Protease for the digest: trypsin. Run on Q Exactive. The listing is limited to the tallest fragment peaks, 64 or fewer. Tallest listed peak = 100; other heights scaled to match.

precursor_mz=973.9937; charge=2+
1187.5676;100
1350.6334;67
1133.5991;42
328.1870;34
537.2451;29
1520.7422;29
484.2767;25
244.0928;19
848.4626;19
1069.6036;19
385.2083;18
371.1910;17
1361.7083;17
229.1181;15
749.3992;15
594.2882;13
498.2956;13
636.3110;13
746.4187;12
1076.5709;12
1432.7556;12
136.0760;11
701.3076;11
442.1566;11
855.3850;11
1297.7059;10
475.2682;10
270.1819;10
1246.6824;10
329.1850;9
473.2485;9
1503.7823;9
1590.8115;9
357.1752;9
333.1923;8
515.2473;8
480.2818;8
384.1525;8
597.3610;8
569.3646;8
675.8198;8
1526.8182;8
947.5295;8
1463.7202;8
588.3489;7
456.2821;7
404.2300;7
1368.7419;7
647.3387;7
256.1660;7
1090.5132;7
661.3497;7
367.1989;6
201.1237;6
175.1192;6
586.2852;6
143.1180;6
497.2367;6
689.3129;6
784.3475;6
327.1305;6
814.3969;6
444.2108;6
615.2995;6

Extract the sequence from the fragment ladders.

A precursor at m/z 973.9937 with charge 2+ means a neutral mass of 1945.973 Da.

y ions: C-terminus first, starting mass water plus a proton (19.018):
y1 175.1192: +156.1014 = R
y 537.2451: +362.1259 = a gap of unknown composition
y 636.3110: +99.0659 = V
y 749.3992: +113.0882 = L/I
y 848.4626: +99.0634 = V
y 947.5295: +99.0669 = V
y 1076.5709: +129.0414 = E
y 1133.5991: +57.0282 = G
y 1246.6824: +113.0833 = L/I
y 1361.7083: +115.0259 = D
y 1432.7556: +71.0473 = A
y 1503.7823: +71.0267 = A
y 1590.8115: +87.0292 = S
From the last y ion up to MH+: 356.17 = a gap of unknown composition

b ions: N-terminus first, starting mass one proton (1.007):
b 244.0928: +243.0855 = possibly D + Q, or E + N, or G + W
b 357.1752: +113.0824 = L/I
b 444.2108: +87.0356 = S
b 515.2473: +71.0365 = A
b 586.2852: +71.0379 = A
b 701.3076: +115.0224 = D
b 814.3969: +113.0893 = L/I

The steps fix <gap 243.0855>LSAADLGEVVLV<gap 362.1259>R, where a mass stands for residues that they leave open. Mass does not tell L from I, so L stands for either.

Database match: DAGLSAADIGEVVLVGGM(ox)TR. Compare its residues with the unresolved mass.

243.0855: DAG, 243.086 by calculation
362.1259: GGM(ox)T, 362.126 by calculation
Whole peptide: calculated 1945.978 Da, measured 1945.973.

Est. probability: 0.99
Ions assigned: y1 = 175.12; b3 = 244.09; LVG internal = 270.18; EVV internal = 328.19; b4 = 357.18; AADI internal = 371.19; GEVV internal = 385.21; b5 = 444.21; y5-CH4SO = 473.25; b6-H2O = 497.24; b6 = 515.25; y5 = 537.25; b7 = 586.29; y6 = 636.31; b8 = 701.31; y7 = 749.40; b9 = 814.40; y8 = 848.46; y9 = 947.53; y11-CH4SO = 1069.60; y10 = 1076.57; y11 = 1133.60; y12 = 1246.68; y13-CH4SO = 1297.71; y13 = 1361.71; y14-CH4SO = 1368.74; y14 = 1432.76; y15 = 1503.78; y16-CH4SO = 1526.82; y16 = 1590.81